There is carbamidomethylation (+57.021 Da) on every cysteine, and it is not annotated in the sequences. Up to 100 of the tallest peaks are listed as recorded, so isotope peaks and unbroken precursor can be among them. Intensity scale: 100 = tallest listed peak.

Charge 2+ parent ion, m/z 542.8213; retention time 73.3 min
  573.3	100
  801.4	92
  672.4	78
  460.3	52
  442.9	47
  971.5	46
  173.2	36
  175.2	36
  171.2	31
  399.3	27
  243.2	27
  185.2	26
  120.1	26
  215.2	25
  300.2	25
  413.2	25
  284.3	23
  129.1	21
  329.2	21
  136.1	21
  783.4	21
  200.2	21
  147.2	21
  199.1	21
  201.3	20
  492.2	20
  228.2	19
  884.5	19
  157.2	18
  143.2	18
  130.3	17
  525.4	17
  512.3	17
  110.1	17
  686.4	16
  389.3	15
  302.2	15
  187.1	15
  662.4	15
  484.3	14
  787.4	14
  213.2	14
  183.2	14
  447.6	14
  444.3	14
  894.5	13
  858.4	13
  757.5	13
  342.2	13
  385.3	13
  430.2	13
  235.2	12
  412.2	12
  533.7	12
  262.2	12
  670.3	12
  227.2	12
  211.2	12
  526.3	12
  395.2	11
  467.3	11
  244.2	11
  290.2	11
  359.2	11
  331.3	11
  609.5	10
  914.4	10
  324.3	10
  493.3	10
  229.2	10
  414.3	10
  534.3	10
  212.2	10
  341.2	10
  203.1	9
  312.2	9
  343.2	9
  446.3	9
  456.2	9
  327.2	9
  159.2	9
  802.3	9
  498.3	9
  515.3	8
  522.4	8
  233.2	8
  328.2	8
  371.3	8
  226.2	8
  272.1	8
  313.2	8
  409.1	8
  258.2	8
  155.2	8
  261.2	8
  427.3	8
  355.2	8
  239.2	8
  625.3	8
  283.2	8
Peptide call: LGIEVIAVDR
Reliability: 0.99
Modified residues: none
Cleavages seen: 9 of 9
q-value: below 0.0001
Fragment assignments: 175.2: y(1), 290.2: y(2), 389.3: y(3), 460.3: y(4), 573.3: y(5), 672.4: y(6), 801.4: y(7), 971.5: y(9), 171.2: b(2), 284.3: b(3), 413.2: b(4), 512.3: b(5), 625.3: b(6), 272.1: y(2)-H2O, 783.4: y(7)-H2O, 395.2: b(4)-H2O, 143.2: a(2), 414.3: b(4) 13C, 802.3: y(7) 13C

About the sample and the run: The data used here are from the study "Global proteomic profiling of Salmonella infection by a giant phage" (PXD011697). In terms of species, the sample is from Salmonella phage SPN3US. Recorded for this sample: material: cells; medium: M9CA medium with glucose. Protease used: trypsin. Mass spectrometer used: Orbitrap Fusion Lumos. Low-resolution MS/MS; allow 0.5 m/z on fragment masses.